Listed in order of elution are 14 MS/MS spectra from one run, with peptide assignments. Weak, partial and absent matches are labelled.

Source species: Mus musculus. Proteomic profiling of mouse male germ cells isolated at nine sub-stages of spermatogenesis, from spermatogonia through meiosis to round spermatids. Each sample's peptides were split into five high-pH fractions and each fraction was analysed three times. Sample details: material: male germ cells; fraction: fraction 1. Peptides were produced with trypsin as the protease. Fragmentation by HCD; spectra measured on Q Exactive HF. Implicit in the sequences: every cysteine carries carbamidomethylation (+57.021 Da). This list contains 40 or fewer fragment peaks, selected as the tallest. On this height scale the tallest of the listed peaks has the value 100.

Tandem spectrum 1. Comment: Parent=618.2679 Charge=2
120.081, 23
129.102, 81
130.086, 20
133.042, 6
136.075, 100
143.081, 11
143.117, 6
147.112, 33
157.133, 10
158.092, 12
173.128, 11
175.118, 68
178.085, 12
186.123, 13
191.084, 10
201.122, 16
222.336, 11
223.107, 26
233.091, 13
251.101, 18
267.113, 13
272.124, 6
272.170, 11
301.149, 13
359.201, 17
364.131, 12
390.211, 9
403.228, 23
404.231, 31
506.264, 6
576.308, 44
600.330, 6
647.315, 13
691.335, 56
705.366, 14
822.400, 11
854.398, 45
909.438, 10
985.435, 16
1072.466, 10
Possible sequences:
1) YSMYN[+0.9840]SVSQR (prob. 99%)
Molecular formula: C52H78N14O19S
Precursor error: -6.1 ppm
Observed mass: 1234.521 Da
Ions assigned: 175.118 -> y1; 390.211 -> y3; 576.308 -> y5; 691.335 -> y6; 854.398 -> y7; 985.435 -> y8; 1072.466 -> y9; 251.101 -> b2; 158.092 -> y1-17; 233.091 -> b2-18; 364.131 -> b3-18; 223.107 -> a2; 136.075 -> imm Y

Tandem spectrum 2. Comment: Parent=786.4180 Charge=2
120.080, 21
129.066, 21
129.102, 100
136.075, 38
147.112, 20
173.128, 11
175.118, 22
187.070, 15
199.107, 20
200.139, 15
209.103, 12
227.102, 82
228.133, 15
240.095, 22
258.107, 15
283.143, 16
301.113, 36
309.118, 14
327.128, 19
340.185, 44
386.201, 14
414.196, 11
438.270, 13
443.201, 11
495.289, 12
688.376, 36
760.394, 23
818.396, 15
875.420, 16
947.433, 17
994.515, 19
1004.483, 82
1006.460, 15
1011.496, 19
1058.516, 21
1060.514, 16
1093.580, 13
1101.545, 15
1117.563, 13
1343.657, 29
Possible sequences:
1) KVPELPLTNSEESK with an M+1 precursor (prob. 80%)
Observed mass: 1570.821 Da (M+1 peak)
Ions assigned: 147.112 -> y1; 1004.483 -> y9; 1117.563 -> y10; 1343.657 -> y12; 129.102 -> y1-18

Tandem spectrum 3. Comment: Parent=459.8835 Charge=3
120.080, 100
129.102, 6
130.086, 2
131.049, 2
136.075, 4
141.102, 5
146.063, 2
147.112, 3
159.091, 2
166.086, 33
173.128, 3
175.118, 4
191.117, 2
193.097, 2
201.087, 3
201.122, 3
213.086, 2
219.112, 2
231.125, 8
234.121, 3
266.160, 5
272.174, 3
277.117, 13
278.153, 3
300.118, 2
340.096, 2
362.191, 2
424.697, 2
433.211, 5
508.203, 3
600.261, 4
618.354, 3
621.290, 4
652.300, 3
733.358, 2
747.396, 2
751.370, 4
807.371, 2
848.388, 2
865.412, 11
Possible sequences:
1) KHPDSSVNFAEF (prob. 85%)
Molecular formula: C62H88N16O20
Precursor error: -5.4 ppm
Observed mass: 1376.629 Da
Ions assigned: 166.086 -> y1; 266.160 -> b2; 652.300 -> b6; 751.370 -> b7; 865.412 -> b8; 433.211 -> b8(2+); 277.117 -> y2-18; 733.358 -> b7-18; 848.388 -> b8-17; 424.697 -> b8-17(2+); 191.117 -> int FA-28; 201.087 -> int AE; 213.086 -> int PD; 219.112 -> int FA; 300.118 -> int PDS; 600.261 -> int PDSSVN; 120.080 -> imm F

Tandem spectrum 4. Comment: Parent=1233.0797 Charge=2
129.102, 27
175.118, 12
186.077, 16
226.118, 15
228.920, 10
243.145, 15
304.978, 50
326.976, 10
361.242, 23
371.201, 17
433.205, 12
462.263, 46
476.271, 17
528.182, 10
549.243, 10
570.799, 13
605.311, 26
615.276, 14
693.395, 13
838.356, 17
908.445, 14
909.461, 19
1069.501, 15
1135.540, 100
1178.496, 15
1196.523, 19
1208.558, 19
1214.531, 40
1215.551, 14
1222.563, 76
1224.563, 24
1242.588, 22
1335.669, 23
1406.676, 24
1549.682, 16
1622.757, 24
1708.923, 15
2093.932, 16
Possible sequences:
1) NKQEDLNSEALSPSITCDLSSR with an M+1 precursor (prob. 99%)
Molecular formula: C99H166N30O41S
Observed mass: 2464.145 Da (M+1 peak)
Ions assigned: 175.118 -> y1; 462.263 -> y4; 838.356 -> y7; 1135.540 -> y10; 1222.563 -> y11; 1335.669 -> y12; 1406.676 -> y13; 1622.757 -> y15; 2093.932 -> y19; 243.145 -> b2; 371.201 -> b3; 615.276 -> b5; 1242.588 -> b11; 226.118 -> b2-17; 1224.563 -> b11-18

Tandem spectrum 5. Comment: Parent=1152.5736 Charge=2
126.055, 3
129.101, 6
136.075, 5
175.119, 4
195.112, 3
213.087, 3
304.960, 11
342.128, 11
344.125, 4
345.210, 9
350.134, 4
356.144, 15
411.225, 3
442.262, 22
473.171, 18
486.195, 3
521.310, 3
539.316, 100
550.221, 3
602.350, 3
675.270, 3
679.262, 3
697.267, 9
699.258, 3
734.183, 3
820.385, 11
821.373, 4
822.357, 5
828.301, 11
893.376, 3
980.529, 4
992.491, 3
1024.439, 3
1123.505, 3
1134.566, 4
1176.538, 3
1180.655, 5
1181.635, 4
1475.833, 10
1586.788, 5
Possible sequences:
1) MPDEPEEPVVTVSSPAVPPPTK with an M+1 precursor (prob. 90%)
Molecular formula: C102H163N23O35S
Observed mass: 2303.133 Da (M+1 peak)
Ions assigned: 345.210 -> y3; 442.262 -> y4; 539.316 -> y5; 980.529 -> y10; 1180.655 -> y12; 1475.833 -> y15; 344.125 -> b3; 473.171 -> b4; 699.258 -> b6; 828.301 -> b7; 1123.505 -> b10; 129.101 -> y1-18; 521.310 -> y5-18; 195.112 -> int PP; 213.087 -> int PD; 342.128 -> int PDE; 356.144 -> int EPE; 697.267 -> int PDEPEE

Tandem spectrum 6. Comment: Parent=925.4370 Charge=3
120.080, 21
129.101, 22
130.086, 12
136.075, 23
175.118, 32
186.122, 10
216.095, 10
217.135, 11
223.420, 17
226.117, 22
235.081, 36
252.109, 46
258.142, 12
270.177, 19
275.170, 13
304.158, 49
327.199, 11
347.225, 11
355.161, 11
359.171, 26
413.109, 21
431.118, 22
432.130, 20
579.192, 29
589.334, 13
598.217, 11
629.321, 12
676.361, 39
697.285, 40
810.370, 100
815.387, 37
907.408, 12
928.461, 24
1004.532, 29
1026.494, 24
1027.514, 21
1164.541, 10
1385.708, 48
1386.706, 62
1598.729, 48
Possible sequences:
1) SGNSHDVLPQESQENFSQISSNIQK with an M+1 precursor (prob. 90%)
Molecular formula: C115H181N35O45
Observed mass: 2773.289 Da (M+1 peak)
Ions assigned: 275.170 -> y2; 589.334 -> y5; 676.361 -> y6; 1004.532 -> y9; 598.217 -> b6; 697.285 -> b7; 810.370 -> b8; 1164.541 -> b11; 129.101 -> y1-18; 130.086 -> y1-17; 258.142 -> y2-17; 355.161 -> int PQE; 120.080 -> imm F

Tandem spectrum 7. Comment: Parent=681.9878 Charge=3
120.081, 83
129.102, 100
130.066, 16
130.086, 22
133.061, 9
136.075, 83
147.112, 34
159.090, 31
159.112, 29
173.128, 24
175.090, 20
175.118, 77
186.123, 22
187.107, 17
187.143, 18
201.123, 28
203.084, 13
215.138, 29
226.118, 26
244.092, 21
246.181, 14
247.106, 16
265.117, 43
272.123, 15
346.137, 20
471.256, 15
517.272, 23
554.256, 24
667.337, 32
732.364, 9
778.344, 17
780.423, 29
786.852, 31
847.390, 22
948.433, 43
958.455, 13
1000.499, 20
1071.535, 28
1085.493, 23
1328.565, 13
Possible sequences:
1) KNLDPFNEHTDEELWR with an M+1 precursor (prob. 90%)
Molecular formula: C90H131N25O30
Observed mass: 2042.942 Da (M+1 peak)
Ions assigned: 175.118 -> y1; 732.364 -> y5; 847.390 -> y6; 948.433 -> y7; 1085.493 -> y8; 1328.565 -> y10; 786.852 -> y12(2+); 471.256 -> b4; 958.455 -> b8; 778.344 -> y12-17(2+); 226.118 -> b2-17; 120.081 -> imm F; 159.090 -> imm W

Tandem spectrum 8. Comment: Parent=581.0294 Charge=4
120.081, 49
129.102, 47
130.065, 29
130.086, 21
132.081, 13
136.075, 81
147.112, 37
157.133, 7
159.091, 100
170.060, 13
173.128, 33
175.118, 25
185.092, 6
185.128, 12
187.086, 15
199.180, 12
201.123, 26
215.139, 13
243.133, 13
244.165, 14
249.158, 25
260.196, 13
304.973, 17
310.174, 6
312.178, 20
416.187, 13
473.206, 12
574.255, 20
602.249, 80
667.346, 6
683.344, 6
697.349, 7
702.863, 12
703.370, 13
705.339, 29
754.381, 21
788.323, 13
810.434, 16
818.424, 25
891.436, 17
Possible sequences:
1) RGSDGEWQALESLHAELEHR with an M+1 precursor (prob. 99%)
Molecular formula: C98H150N32O34
Observed mass: 2320.088 Da (M+1 peak)
Ions assigned: 175.118 -> y1; 312.178 -> y2; 683.344 -> y5; 754.381 -> y6; 891.436 -> y7; 667.346 -> y11(2+); 702.863 -> y12(2+); 416.187 -> b4; 473.206 -> b5; 602.249 -> b6; 788.323 -> b7; 574.255 -> a6; 159.091 -> imm W; 703.370 -> y12(2+) M+1

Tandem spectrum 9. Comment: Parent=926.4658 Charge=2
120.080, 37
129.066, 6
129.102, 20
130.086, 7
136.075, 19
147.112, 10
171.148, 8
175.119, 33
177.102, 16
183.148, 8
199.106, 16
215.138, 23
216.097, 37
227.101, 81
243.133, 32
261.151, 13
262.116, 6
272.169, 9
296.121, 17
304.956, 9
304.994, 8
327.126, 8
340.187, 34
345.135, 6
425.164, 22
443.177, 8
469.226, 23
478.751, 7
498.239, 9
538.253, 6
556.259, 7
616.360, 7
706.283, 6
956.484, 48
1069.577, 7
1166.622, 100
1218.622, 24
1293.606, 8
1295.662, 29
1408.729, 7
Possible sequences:
1) ESPEIEPLPFTLAHDR with an M+1 precursor (prob. 90%)
Molecular formula: C83H127N21O27
Observed mass: 1850.917 Da (M+1 peak)
Ions assigned: 175.119 -> y1; 498.239 -> y4; 956.484 -> y8; 478.751 -> y8(2+); 1069.577 -> y9; 1166.622 -> y10; 1295.662 -> y11; 443.177 -> b4; 556.259 -> b5; 296.121 -> b3-18; 425.164 -> b4-18; 538.253 -> b5-18; 199.106 -> int PE-28; 215.138 -> int TL; 227.101 -> int PE; 243.133 -> int EI; 340.187 -> int PEI; 469.226 -> int PEIE; 120.080 -> imm F

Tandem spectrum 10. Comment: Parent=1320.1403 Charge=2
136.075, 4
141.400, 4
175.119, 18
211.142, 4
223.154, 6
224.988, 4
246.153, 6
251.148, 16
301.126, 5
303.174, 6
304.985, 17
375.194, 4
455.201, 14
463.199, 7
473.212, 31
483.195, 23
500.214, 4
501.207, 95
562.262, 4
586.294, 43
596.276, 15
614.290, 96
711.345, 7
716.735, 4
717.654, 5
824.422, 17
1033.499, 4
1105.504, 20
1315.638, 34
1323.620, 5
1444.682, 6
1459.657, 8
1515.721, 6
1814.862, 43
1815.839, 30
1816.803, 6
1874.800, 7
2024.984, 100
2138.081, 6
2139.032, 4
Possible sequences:
1) EAYHLPLPMAAEPLPSSSVSGEEAR with an M+1 precursor (prob. 90%)
Molecular formula: C115H180N30O39S
Observed mass: 2638.266 Da (M+1 peak)
Ions assigned: 175.119 -> y1; 246.153 -> y2; 375.194 -> y3; 1105.504 -> y11; 1315.638 -> y13; 1444.682 -> y14; 1515.721 -> y15; 1814.862 -> y18; 2024.984 -> y20; 2138.081 -> y21; 501.207 -> b4; 614.290 -> b5; 711.345 -> b6; 824.422 -> b7; 1323.620 -> b12; 483.195 -> b4-18; 596.276 -> b5-18; 473.212 -> a4; 586.294 -> a5; 211.142 -> int LP; 223.154 -> int HL-28; 251.148 -> int HL; 301.126 -> int YH; 500.214 -> int PMAAE; 136.075 -> imm Y

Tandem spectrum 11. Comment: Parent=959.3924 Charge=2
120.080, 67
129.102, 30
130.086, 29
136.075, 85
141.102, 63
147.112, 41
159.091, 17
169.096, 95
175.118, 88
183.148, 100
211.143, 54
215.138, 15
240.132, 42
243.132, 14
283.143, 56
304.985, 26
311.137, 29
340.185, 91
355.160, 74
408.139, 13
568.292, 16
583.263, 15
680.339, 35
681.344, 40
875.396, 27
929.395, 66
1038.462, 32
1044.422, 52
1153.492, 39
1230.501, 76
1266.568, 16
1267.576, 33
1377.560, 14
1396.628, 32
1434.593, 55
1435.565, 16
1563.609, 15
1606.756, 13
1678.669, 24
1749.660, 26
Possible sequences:
1) PAADEGFWDCSVCTFR (prob. 99%)
Molecular formula: C83H116N22O27S2
Precursor error: -6.2 ppm
Observed mass: 1916.770 Da
Ions assigned: 175.118 -> y1; 583.263 -> y4; 929.395 -> y7; 1044.422 -> y8; 1230.501 -> y9; 1377.560 -> y10; 1434.593 -> y11; 1563.609 -> y12; 1678.669 -> y13; 169.096 -> b2; 240.132 -> b3; 355.160 -> b4; 141.102 -> a2; 120.080 -> imm F; 159.091 -> imm W

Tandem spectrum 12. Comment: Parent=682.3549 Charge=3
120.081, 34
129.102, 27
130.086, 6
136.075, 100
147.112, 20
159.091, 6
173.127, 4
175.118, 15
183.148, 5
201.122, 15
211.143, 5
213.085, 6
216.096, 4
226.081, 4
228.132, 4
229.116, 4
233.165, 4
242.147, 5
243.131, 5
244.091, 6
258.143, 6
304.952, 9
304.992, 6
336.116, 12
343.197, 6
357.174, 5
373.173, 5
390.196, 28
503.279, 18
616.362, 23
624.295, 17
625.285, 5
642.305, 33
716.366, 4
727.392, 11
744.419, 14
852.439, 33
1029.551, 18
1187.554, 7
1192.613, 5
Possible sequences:
1) KVDPDSPLYGDLQLLNEK with an M+1 precursor (prob. 99%)
Molecular formula: C91H146N22O31
Observed mass: 2044.043 Da (M+1 peak)
Ions assigned: 147.112 -> y1; 390.196 -> y3; 503.279 -> y4; 616.362 -> y5; 744.419 -> y6; 1029.551 -> y9; 1192.613 -> y10; 343.197 -> b3; 642.305 -> b6; 852.439 -> b8; 1187.554 -> b11; 129.102 -> y1-18; 130.086 -> y1-17; 258.143 -> y2-18; 373.173 -> y3-17; 727.392 -> y6-17; 211.143 -> b2-17; 624.295 -> b6-18; 625.285 -> b6-17; 201.122 -> int DL-28; 213.085 -> int DP; 216.096 -> int NE-28; 226.081 -> int NE-18; 228.132 -> int LN; 229.116 -> int DL; 242.147 -> int LQ; 244.091 -> int NE; 336.116 -> int YGD; 357.174 -> int DLQ; 136.075 -> imm Y

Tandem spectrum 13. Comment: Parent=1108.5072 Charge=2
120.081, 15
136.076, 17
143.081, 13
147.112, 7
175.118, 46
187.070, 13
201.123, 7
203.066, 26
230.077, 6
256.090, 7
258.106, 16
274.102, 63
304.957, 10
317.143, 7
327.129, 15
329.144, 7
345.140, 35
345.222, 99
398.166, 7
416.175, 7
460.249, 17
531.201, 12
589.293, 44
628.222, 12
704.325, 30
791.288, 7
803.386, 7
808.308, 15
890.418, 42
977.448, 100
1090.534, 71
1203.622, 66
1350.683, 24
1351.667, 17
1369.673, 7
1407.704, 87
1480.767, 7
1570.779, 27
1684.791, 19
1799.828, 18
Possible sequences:
1) SDAAADNYGFLLSSVDEDGIR with an M+1 precursor (prob. 99%)
Molecular formula: C94H143N25O37
Observed mass: 2215.000 Da (M+1 peak)
Ions assigned: 175.118 -> y1; 345.222 -> y3; 460.249 -> y4; 589.293 -> y5; 704.325 -> y6; 803.386 -> y7; 890.418 -> y8; 977.448 -> y9; 1090.534 -> y10; 1203.622 -> y11; 1350.683 -> y12; 1407.704 -> y13; 1570.779 -> y14; 1684.791 -> y15; 1799.828 -> y16; 203.066 -> b2; 274.102 -> b3; 345.140 -> b4; 416.175 -> b5; 531.201 -> b6; 808.308 -> b8; 256.090 -> b3-18; 327.129 -> b4-18; 398.166 -> b5-18; 628.222 -> b7-17; 791.288 -> b8-17; 317.143 -> a4; 143.081 -> int AA; 187.070 -> int DA; 201.123 -> int LS; 230.077 -> int DN; 258.106 -> int DAA; 329.144 -> int DAAA; 120.081 -> imm F; 136.076 -> imm Y

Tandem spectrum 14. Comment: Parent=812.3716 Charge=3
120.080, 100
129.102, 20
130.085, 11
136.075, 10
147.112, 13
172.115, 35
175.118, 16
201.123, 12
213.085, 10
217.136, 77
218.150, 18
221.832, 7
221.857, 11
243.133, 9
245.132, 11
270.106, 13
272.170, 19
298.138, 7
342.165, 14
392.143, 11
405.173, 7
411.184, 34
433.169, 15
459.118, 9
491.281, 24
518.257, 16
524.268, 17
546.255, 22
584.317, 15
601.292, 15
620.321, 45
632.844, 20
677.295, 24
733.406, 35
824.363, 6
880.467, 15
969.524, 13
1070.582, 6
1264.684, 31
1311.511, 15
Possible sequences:
1) MIPN[+0.9840]GYLMFEDENFIESSVAK (prob. 90%)
Molecular formula: C109H163N23O36S2
Precursor error: -5.9 ppm
Observed mass: 2434.093 Da
Ions assigned: 147.112 -> y1; 218.150 -> y2; 491.281 -> y5; 620.321 -> y6; 733.406 -> y7; 880.467 -> y8; 245.132 -> b2; 677.295 -> b6; 129.102 -> y1-18; 130.085 -> y1-17; 201.123 -> y2-17; 217.136 -> a2; 213.085 -> int PN[+0.9840]; 243.133 -> int IE; 270.106 -> int PN[+0.9840]G; 392.143 -> int FED; 433.169 -> int PN[+0.9840]GY; 546.255 -> int PN[+0.9840]GYL; 120.080 -> imm F; 136.075 -> imm Y